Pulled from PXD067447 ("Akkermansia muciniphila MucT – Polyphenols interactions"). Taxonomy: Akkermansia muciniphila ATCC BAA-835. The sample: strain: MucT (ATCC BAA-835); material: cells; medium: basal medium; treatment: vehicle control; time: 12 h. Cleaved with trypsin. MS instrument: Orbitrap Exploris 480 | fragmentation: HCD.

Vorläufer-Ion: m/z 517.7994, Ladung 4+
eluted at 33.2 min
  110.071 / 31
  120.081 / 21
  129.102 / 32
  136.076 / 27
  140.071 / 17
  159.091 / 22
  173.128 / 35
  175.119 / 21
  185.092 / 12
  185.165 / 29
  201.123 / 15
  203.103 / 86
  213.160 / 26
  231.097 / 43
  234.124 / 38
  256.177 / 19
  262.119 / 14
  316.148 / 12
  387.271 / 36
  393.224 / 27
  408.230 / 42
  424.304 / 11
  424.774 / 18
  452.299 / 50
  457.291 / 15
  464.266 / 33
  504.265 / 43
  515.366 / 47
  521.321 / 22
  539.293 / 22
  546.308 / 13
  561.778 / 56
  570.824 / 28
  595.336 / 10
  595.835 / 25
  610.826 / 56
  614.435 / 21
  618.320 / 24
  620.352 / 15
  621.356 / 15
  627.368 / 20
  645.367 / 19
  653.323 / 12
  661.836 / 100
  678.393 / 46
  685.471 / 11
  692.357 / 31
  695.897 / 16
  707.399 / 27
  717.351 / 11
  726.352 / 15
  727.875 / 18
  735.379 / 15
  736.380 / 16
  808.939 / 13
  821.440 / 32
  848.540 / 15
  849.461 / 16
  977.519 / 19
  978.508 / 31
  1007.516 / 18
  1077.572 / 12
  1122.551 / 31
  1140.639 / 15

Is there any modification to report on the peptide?
None.

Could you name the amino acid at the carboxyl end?
Arginine [R].

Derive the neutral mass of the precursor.
(m/z − 1.00728) × 4 = 2067.168 Da.

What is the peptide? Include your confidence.
#1 RVPVPEHIYEYAVKLVR (99%)

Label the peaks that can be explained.
- 610.826: b(10)++
- 452.299: b(4)
- 515.366: y(4)
- 678.393: b(6)
- 408.230: b(7)++
- 387.271: y(3)
- 464.266: y(11)+++
- 110.071: Imm-H
- 692.357: b(11)++
- 570.824: y(9)++
- 136.076: Imm-Y
- 614.435: y(5)
- 120.081: b(2)-NH3++
- 175.119: y(1)
- 627.368: y(10)++
- 256.177: b(2)
- 727.875: b(12)++
- 424.774: y(7)++
- 695.897: y(11)++
- 848.540: y(7)
- 1140.639: y(9)
- 546.308: b(9)++
- 808.939: y(13)++
- 685.471: y(6)
- 424.304: a(4)
Looks chimeric with: TESLDWNWKFAR (3+), giving b(2) 231.097, y(3) 393.224, y(4) 521.321, y(5) 707.399, y(6) 821.440, y(7) 1007.516, y(8) 1122.551